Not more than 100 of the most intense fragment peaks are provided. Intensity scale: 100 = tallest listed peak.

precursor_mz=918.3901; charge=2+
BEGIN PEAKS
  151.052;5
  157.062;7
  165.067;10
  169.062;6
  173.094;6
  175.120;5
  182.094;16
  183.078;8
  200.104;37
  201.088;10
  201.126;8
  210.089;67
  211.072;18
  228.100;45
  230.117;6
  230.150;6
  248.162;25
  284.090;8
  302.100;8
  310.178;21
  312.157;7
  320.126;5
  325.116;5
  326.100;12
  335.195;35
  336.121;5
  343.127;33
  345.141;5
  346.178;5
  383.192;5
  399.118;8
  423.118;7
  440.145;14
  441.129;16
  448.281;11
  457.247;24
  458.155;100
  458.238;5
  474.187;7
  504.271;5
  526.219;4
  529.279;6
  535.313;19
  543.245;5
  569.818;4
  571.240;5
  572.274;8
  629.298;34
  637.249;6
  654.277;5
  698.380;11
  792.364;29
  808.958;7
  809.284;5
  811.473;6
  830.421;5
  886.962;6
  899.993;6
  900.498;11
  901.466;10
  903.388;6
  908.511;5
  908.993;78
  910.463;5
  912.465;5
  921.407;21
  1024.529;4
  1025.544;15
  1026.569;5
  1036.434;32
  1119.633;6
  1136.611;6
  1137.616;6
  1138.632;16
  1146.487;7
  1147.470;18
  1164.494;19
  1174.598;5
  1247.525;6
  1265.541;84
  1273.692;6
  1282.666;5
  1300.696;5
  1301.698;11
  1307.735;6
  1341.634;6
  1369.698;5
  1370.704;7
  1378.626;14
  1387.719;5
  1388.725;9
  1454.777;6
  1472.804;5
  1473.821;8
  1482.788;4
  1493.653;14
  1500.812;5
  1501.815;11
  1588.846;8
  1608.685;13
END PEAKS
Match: unassigned

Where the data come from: The sample was taken from Bombyx mori. The sample: material: whole animal; time: egg, freshly laid (white); stage: egg. Digestion protease: trypsin. Setup: Orbitrap Exploris 480, HCD.